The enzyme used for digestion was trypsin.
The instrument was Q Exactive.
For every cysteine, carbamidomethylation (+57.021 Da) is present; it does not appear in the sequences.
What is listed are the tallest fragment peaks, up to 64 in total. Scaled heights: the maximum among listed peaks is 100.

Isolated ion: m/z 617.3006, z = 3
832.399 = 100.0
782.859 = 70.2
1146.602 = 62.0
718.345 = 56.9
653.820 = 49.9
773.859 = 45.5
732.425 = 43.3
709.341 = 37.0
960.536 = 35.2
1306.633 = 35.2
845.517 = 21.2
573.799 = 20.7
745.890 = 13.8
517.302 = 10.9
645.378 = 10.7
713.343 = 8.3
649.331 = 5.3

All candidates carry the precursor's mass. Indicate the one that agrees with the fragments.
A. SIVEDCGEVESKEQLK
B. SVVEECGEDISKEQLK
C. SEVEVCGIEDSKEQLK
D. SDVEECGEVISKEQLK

B = SVVEECGEDISKEQLK. For the b and y ions, the match counts are 7 for A, 11 for B, 6 for C and 3 for D.

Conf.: confident
Assigned peaks:
517.302: y4
573.799: y10^2+
653.820: y11^2+
709.341: y12-18^2+
718.345: y12^2+
732.425: y6
773.859: y13-18^2+
782.859: y13^2+
832.399: y14^2+
845.517: y7
960.536: y8
1146.602: y10
1306.633: y11